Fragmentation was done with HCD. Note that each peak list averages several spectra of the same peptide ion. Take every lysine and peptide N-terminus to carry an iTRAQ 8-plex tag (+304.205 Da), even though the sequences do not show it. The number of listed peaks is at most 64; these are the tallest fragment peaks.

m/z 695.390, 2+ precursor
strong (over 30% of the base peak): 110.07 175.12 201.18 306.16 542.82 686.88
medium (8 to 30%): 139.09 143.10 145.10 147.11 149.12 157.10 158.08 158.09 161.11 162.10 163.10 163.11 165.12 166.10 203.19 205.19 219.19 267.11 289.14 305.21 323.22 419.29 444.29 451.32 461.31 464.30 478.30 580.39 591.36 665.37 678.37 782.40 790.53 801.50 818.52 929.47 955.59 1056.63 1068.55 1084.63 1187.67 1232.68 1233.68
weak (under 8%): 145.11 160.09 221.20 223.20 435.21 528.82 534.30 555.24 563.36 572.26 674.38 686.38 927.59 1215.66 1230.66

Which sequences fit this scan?
RFPLHEMR (99%)

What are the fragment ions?
110.07 = imm. H, 158.09 = y1-NH3, 175.12 = y1, 267.11 = int HE, 289.14 = y2-NH3, 305.21 = cleaved tag, 306.16 = y2, 435.21 = y3, 461.31 = b1, 478.30 = b5^2+, 534.30 = b6-NH3^2+, 542.82 = b6^2+, 555.24 = y4-NH3, 572.26 = y4, 580.39 = a2, 591.36 = b2-NH3, 686.88 = prec-NH3^2+, 782.40 = y6, 790.53 = a4, 801.50 = b4-NH3, 818.52 = b4, 927.59 = a5, 929.47 = y7, 955.59 = b5, 1056.63 = a6, 1084.63 = b6, 1187.67 = a7, 1215.66 = b7